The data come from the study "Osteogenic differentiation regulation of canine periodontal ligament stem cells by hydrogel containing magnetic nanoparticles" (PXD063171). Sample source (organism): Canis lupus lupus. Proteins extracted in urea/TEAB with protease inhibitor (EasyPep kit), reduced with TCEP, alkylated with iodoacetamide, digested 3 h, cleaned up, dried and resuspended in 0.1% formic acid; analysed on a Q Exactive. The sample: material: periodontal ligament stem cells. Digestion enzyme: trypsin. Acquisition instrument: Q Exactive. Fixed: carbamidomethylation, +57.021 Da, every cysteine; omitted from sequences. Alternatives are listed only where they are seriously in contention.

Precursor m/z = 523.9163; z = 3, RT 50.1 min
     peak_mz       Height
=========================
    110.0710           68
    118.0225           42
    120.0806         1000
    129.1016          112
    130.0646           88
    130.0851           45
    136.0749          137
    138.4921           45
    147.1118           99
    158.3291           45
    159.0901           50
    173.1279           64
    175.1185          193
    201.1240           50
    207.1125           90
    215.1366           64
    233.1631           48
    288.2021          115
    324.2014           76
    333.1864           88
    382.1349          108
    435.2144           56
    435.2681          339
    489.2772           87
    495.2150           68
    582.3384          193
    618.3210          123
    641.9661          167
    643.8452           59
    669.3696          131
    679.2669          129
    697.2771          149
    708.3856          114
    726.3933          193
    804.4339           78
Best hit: EDHLSDFGSFFLR, very strong, 99%
Mods: none | Formula: C72H100N18O22 | Monoisotopic mass: 1568.7260 Da | Precursor mass error: +0.7 ppm | Matched intensity: 65% | Species: Canis lupus | Neutral mass: 1568.727 Da
Peaks accounted for:
| m/z | ion |
|---|---|
| 175.1185 | y1 +R |
| 288.2021 | y2 +L |
| 435.2681 | y3 +F |
| 582.3384 | y4 +F |
| 669.3696 | y5 +S |
| 726.3933 | y6 +G |
| 382.1349 | b3 +EDH |
| 495.2150 | b4 +L |
| 697.2771 | b6 +SD |
| 708.3856 | y6-18 |
| 679.2669 | b6-18 |
| 173.1279 | internal LS-28 |
| 201.1240 | internal LS |
| 110.0710 | immonium H |
| 120.0806 | immonium F |